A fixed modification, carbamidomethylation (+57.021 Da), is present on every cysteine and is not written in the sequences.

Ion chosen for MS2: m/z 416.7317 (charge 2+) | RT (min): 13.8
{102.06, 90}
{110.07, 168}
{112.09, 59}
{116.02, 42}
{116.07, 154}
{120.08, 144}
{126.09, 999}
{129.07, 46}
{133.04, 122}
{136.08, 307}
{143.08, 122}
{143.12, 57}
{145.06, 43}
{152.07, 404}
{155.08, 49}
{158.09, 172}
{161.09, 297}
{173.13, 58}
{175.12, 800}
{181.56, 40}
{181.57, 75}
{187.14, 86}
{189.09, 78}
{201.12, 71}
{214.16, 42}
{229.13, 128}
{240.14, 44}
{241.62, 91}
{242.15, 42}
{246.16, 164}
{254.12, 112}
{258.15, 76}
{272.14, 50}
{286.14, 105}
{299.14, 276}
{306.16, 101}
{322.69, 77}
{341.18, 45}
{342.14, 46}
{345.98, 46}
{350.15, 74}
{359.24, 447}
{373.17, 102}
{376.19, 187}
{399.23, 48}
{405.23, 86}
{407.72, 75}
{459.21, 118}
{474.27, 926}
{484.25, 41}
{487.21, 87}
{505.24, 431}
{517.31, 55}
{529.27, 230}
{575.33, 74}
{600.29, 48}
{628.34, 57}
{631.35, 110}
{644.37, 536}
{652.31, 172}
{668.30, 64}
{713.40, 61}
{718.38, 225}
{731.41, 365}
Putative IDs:
* TSK(+42.01)DIAR: almost certain, 99%
Calculated mass: 831.4450 Da; Precursor mass error: +4.6 ppm; Intensity explained: 50%; Backbone bonds with an ion: 6 of 6; Protein match: Phospholipid-transporting ATPase DNF1 (DNF1, P32660); Location: 458-464; Species: Saccharomyces cerevisiae; Measured neutral mass: 831.449 Da
Fragment annotation: 112.09: imm R-NH3; 126.09: imm K(ac)-NH3; 143.12: imm K(ac); 158.09: y1-NH3; 161.09: a2; 175.12: y1; 189.09: b2; 229.13: y2-NH3; 246.16: y2; 322.69: y5^2+; 341.18: b3-H2O; 359.24: y3; 373.17: int(SK(+42.01)D); 474.27: y4; 644.37: y5; 713.40: y6-H2O; 731.41: y6

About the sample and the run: The sample comes from Saccharomyces cerevisiae. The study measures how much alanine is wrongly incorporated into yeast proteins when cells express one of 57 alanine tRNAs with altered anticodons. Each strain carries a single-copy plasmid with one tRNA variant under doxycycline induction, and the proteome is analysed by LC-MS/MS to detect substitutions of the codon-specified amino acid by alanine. Recorded for this sample: material: cells; medium: medium lacking leucine and uracil. Protease used: trypsin. Fragmentation by HCD; spectra measured on Orbitrap Eclipse.